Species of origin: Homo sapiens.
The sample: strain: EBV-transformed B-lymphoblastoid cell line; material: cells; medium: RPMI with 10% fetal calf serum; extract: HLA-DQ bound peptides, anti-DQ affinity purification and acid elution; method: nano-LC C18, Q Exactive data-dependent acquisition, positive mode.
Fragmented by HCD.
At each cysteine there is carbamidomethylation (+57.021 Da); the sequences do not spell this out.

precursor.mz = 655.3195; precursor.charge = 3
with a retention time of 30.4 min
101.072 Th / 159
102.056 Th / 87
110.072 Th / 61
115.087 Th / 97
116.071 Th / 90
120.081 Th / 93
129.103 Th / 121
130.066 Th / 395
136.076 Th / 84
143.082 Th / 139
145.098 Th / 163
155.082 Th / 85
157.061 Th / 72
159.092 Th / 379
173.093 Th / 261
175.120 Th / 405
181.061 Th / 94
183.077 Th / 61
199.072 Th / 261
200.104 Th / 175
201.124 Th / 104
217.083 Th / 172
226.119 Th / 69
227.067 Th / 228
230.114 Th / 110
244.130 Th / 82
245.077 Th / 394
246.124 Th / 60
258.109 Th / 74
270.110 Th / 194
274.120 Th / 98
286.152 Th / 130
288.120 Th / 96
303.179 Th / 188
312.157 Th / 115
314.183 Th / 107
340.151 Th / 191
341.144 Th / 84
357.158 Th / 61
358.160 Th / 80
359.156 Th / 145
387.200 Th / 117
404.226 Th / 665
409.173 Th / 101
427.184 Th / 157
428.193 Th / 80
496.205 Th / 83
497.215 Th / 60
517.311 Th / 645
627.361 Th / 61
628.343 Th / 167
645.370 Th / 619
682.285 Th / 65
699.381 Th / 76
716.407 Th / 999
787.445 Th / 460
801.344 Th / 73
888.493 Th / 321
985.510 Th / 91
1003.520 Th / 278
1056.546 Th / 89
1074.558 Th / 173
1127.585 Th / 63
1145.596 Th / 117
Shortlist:
1. EDLSSWTAADTAAQITQR (confident, 99%)
PTMs: none; Elemental formula: C82H130N24O32; Calculated monoisotopic mass: 1962.9283 Da; Matched intensity: 83%; Cleavages seen: 13 of 17; Observed mass: 1962.937 Da
Peak assignments:
175.120 y1
303.179 y2
404.226 y3
517.311 y4
645.370 y5
716.407 y6
787.445 y7
888.493 y8
1003.520 y9
1074.558 y10
1145.596 y11
245.077 b2
358.160 b3
286.152 y2-NH3
387.200 y3-NH3
627.361 y5-H2O
628.343 y5-NH3
314.183 y5-H2O++
699.381 y6-NH3
985.510 y9-H2O
1056.546 y10-H2O
1127.585 y11-H2O
227.067 b2-H2O
340.151 b3-H2O
427.184 b4-H2O
801.344 b7-H2O
102.056 a1
217.083 a2
115.087 int(AA-CO)
143.082 int(AA)
145.098 int(TA-CO)
155.082 int(TA-H2O)
173.093 int(TA)
200.104 int(AQ)
201.124 int(LS)
226.119 int(TAA-H2O)
230.114 int(TQ)
244.130 int(TAA)
246.124 int(SW-CO)
258.109 int(AAD)
270.110 int(ADT-H2O)
274.120 int(SW)
288.120 int(ADT)
359.156 int(TAAD)
101.072 immonium Q
159.092 immonium W